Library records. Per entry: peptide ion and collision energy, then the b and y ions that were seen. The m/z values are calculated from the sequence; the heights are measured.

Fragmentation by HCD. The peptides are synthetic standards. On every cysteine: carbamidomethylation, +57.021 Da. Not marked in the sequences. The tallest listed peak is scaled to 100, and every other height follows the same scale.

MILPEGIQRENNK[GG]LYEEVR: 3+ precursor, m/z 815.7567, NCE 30
175.119	2	y1+
245.132	24	b2+
274.187	3	y2+
358.216	4	b3+
403.230	1	y3+
532.273	1	y4+
641.333	1	b6+
695.336	4	y5+
782.397	2	y11++
808.420	3	y6+
846.427	5	y12++
902.969	2	y13++
931.479	20	y14++
996.001	12	y15++
1044.527	100	y16++
1101.069	21	y17++
1157.611	3	y18++

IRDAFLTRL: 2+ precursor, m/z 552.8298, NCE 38
132.102	1	y1+
270.192	3	b2+
288.203	5	y2+
385.219	5	b3+
389.251	2	y3+
456.257	2	b4+
487.283	5	b8++
496.288	100	y8++
502.335	3	y4+
603.325	11	b5+
649.403	3	y5+
716.409	9	b6+
720.440	9	y6+
817.457	4	b7+
835.467	15	y7+

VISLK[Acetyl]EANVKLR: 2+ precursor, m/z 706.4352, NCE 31
175.119	15	y1+
213.160	27	b2+
288.203	7	y2+
300.192	19	b3+
413.276	2	b4+
416.298	12	y3+
500.301	36	y8++
515.366	6	y4+
556.843	17	y9++
600.359	100	y10++
629.409	11	y5+
656.901	19	y11++
700.446	35	y6+
829.489	69	y7+
999.595	61	y8+
1112.679	20	y9+
1199.711	87	y10+
1237.751	2	b11+

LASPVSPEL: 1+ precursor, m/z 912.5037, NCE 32
185.128	5	b2+
261.145	6	y2+
272.160	12	b3+
358.197	100	y3+
369.213	5	b4+
445.229	61	y4+
468.282	13	b5+
555.314	15	b6+
641.350	39	y6+
728.383	12	y7+
781.409	3	b8+

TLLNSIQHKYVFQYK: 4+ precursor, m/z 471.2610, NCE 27
147.113	6	y1+
215.139	33	b2+
310.176	10	y2+
328.223	1	b3+
438.235	5	y3+
451.915	1	y10+++
480.926	5	y11+++
488.269	5	y7++
518.940	13	y12+++
529.298	5	b5+
556.635	62	y13+++
556.798	18	y8++
585.303	18	y4+
594.330	16	y14+++
620.827	13	y9++
649.367	1	b11++
677.369	14	y10++
684.372	11	y5+
720.885	77	y11++
777.907	100	y12++
834.449	12	y13++
847.435	17	y6+
975.530	8	y7+
1112.589	5	y8+
1240.647	1	y9+

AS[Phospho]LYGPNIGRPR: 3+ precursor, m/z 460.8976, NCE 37
175.119	49	y1+
272.172	18	y2+
299.693	5	y5++
356.714	4	y6++
405.241	37	y7++
433.751	100	y8++
485.294	11	y4+
515.283	63	y9++
598.378	6	y5+
712.421	8	y6+
809.474	8	y7+
866.495	12	y8+

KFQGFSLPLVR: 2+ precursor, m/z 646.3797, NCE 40
175.119	57	y1+
274.187	7	y2+
276.171	18	b2+
387.271	5	y3+
404.229	5	b3+
461.251	3	b4+
484.324	51	y4+
597.408	18	y5+
684.440	42	y6+
695.351	3	b6+
808.435	5	b7+
831.509	26	y7+
888.530	100	y8+
1016.589	78	y9+
1163.657	59	y10+

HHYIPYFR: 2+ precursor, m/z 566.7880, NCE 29
175.119	7	y1+
275.125	48	b2+
438.188	7	b3+
498.259	61	y7++
551.273	4	b4+
582.303	33	y4+
695.388	32	y5+
858.451	100	y6+
995.510	21	y7+

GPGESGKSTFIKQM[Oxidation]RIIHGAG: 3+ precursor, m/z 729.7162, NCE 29
155.081	41	b2+
212.103	24	b3+
341.157	82	y4+
428.178	12	b5+
454.241	12	y5+
563.811	6	y10++
613.294	12	b7+
620.353	6	y11++
659.344	12	b13++
723.426	6	y7+
744.411	6	y13++
787.927	24	y14++
851.975	12	y15++
867.454	12	b16++
880.485	29	y16++
923.996	100	b17++
948.442	18	b10+
988.523	18	y18++
992.525	18	b18++
998.520	12	y9+
1017.033	41	y19++
1061.526	18	b11+
1126.615	12	y10+